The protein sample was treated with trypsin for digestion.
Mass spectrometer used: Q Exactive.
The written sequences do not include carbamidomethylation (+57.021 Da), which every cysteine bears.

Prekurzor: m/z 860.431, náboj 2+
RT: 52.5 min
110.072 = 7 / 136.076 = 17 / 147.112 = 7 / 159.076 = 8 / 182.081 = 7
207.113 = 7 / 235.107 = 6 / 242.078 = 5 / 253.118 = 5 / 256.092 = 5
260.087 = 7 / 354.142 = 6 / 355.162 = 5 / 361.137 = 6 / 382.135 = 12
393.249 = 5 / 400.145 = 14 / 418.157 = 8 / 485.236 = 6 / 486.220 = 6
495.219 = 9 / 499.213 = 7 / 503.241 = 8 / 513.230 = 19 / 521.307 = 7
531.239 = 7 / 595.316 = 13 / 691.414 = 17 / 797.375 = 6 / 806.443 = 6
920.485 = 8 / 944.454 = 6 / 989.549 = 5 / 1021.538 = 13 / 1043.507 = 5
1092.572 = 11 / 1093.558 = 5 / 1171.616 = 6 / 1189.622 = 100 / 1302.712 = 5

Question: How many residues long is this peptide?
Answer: Number of residues: 17.

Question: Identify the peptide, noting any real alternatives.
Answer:
1. GTGSDLPATNDGLQFVK | very high

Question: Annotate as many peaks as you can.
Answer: 147.112 -> y1 | 393.249 -> y3 | 521.307 -> y4 | 691.414 -> y6 | 806.443 -> y7 | 920.485 -> y8 | 1021.538 -> y9 | 1092.572 -> y10 | 1189.622 -> y11 | 595.316 -> y11²⁺ | 1302.712 -> y12 | 159.076 -> b2 | 418.157 -> b5 | 531.239 -> b6 | 1171.616 -> y11-H2O | 400.145 -> b5-H2O | 513.230 -> b6-H2O | 242.078 -> int. GSD-H2O | 260.087 -> int. GSD | 361.137 -> int. TGSD | 499.213 -> int. PATND

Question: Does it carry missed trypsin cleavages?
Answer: Zero.

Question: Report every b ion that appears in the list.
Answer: b2, b5 and b6.

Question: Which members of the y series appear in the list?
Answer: y1, y3, y4, y6, y7, y8, y9, y10, y11 and y12.

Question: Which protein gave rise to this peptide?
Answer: Phage tail sheath protein (BKP66_03110, A0AAP7N9A6), residues 391 to 407 (not unique: other genes encoding it, 1).